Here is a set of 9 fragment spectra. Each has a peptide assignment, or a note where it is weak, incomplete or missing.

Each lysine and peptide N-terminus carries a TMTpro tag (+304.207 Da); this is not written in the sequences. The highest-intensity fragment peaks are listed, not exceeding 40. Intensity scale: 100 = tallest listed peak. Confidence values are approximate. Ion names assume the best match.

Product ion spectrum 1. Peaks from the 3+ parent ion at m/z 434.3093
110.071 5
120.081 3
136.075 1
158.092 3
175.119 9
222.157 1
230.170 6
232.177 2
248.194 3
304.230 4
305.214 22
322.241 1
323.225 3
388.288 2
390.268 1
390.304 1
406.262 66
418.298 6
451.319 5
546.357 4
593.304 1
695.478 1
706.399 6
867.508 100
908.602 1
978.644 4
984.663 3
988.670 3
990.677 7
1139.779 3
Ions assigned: none made
Putative IDs: none found
Precursor neutral mass: 1299.906 Da

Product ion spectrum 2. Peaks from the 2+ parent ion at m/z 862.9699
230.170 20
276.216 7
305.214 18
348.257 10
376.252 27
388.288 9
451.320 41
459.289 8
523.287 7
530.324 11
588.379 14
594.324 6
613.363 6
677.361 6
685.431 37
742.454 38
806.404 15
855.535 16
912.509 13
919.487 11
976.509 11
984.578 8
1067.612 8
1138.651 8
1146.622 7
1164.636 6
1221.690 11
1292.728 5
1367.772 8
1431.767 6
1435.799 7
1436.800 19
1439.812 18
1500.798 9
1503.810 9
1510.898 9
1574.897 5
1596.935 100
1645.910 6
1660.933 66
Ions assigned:
305.214 whole tag
348.257 a1
376.252 b1
451.320 y1
459.289 b2-CH4SO
523.287 b2
530.324 b3-CH4SO
588.379 y2
594.324 b3
677.361 b4-CH4SO
685.431 y3
742.454 y4
806.404 b5-CH4SO
855.535 y5
919.487 b6-CH4SO
976.509 b7-CH4SO
984.578 y6
1067.612 y7-CH4SO
1138.651 y8-CH4SO
Putative IDs:
1. AM(ox)AM(ox)ELGPHK (very high, 99%)
Monoisotopic mass: 1723.9246 Da; Backbone bonds with an ion: 9 of 9; From protein: Carbonyl reductase [NADPH] 2 (Cbr2, P08074); Precursor neutral mass: 1723.925 Da; Residues the ladder does not order: none

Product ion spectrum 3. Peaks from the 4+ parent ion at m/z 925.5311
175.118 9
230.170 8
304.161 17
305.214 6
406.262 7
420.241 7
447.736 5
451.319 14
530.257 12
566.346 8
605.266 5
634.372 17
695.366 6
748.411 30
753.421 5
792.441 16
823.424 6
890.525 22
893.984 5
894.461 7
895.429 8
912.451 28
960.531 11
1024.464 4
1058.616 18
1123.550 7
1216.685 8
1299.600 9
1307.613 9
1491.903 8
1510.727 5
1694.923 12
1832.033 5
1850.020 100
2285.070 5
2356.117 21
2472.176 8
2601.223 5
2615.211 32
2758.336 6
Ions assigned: none made
Putative IDs: unassigned
Precursor neutral mass: 3698.095 Da

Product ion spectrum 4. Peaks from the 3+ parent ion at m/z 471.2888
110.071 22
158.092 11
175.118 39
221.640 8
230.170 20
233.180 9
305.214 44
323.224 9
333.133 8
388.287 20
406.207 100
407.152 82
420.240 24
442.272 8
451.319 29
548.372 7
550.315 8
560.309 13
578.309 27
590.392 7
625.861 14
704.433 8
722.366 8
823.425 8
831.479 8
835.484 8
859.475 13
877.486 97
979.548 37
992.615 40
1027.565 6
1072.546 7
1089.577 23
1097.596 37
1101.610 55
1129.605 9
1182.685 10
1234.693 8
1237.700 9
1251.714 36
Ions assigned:
305.214 whole tag
420.240 b1
451.319 y1
550.315 a3
560.309 b3-H2O
578.309 b3
590.392 y2-NH3
704.433 y3-NH3
992.615 y6
Putative IDs:
1. DGTINRK (low, 40%)
2. something else (low, 60%)
Precursor neutral mass: 1410.845 Da

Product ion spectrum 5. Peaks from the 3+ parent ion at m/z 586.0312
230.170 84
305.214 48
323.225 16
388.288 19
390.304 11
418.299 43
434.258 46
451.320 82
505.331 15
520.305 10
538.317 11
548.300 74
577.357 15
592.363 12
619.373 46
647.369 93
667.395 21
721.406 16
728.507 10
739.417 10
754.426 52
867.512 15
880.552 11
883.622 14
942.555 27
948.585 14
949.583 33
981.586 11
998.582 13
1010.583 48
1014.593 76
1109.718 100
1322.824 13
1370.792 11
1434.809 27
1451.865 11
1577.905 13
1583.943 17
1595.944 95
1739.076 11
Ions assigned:
305.214 whole tag
434.258 b1
451.320 y1
520.305 a2
548.300 b2
619.373 a3
647.369 b3
883.622 y2
1109.718 y4
1322.824 y6
Putative IDs:
1. ENVPEKK (moderate, 75%)
2. something else (very low, 25%)
Precursor neutral mass: 1755.072 Da

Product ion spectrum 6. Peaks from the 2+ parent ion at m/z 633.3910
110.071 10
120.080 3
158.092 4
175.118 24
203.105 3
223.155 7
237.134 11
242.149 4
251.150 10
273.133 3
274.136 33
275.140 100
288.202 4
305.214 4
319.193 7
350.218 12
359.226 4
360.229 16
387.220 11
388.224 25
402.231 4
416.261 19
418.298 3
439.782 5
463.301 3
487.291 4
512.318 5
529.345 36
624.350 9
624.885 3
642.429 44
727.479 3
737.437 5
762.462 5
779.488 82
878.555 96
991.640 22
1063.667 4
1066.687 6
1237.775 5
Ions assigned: none made
Putative IDs: none found
Precursor neutral mass: 1264.767 Da

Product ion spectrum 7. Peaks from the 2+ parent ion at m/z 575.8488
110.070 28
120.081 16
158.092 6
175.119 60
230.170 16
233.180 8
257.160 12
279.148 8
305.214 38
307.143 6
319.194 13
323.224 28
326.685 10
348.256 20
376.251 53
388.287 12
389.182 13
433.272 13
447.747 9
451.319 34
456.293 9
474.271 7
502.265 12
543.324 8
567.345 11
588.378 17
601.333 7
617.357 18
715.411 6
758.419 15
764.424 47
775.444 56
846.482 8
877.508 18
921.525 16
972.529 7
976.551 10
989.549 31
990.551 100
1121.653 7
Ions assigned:
120.081 immonium F
158.092 y1-NH3
175.119 y1
257.160 y2-NH3
305.214 whole tag
348.256 a1
376.251 b1
389.182 int(PGSF)
502.265 int(PGSFI)
601.333 int(PGSFIV)
617.357 b4
758.419 y7-NH3
764.424 b5
775.444 y7
877.508 b6
Putative IDs:
1. APGSFIVR (high, 85%)
2. something else (very low, 15%)
Monoisotopic mass: 1149.6831 Da; Backbone bonds with an ion: 5 of 7; From protein: Tensin-3 (Tns3, Q5SSZ5); Precursor neutral mass: 1149.683 Da; Residues the ladder does not order: P2-S4

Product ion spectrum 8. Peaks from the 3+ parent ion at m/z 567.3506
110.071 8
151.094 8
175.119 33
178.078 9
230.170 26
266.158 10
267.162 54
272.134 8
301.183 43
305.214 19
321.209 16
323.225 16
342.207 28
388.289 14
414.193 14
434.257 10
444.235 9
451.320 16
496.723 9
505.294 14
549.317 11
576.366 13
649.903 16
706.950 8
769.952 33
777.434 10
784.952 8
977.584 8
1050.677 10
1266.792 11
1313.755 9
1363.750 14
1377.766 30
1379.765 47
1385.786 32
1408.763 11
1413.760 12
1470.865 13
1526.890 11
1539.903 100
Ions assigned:
175.119 y1
272.134 y2-NH3
305.214 whole tag
434.257 b1
505.294 b2
549.317 y4
576.366 b5++
649.903 b6++
1050.677 b4
1266.792 y8
Putative IDs:
1. EALKTFLNR (high, 90%)
Monoisotopic mass: 1699.0278 Da; Backbone bonds with an ion: 6 of 8; From protein: Dehydrogenase/reductase SDR family member 6 (Bdh2, Q8JZV9); Precursor neutral mass: 1699.030 Da; Residues the ladder does not order: L3-K4, L7-N8

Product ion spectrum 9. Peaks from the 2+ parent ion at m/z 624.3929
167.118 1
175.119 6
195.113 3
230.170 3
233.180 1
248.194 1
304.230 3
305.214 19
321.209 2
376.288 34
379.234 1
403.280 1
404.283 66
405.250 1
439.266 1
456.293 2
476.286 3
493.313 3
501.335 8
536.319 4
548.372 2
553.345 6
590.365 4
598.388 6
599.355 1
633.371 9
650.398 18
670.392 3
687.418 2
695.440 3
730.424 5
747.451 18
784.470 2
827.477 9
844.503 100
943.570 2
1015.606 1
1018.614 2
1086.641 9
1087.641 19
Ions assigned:
167.118 int(PP-CO)
175.119 y1
195.113 int(PP)
305.214 whole tag
376.288 a1
379.234 int(PPIA)
404.283 b1
405.250 int(PPPI)
439.266 y4-NH3
456.293 y4
476.286 int(PPPIA)
501.335 b2
536.319 y5-NH3
553.345 y5
598.388 b3
599.355 int(PPPPPI)
633.371 y6-NH3
650.398 y6
695.440 b4
730.424 y7-NH3
747.451 y7
827.477 y8-NH3
844.503 y8
Putative IDs:
1. VPPPPPIAR (high, 90%)
Monoisotopic mass: 1246.7722 Da; Backbone bonds with an ion: 6 of 8; From protein: Heterogeneous nuclear ribonucleoproteins C1/C2 (Hnrnpc, Q9Z204); Precursor neutral mass: 1246.771 Da; Residues the ladder does not order: P6-A8

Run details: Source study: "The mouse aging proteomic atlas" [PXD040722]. Sample organism: Mus musculus. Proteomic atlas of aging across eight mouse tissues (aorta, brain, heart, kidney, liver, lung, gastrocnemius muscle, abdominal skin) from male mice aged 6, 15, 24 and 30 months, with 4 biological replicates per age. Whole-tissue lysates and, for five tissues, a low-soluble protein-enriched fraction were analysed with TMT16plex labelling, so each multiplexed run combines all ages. Peptides were generated by digestion with trypsin. Tandem mass spectra were obtained on Orbitrap Fusion Lumos.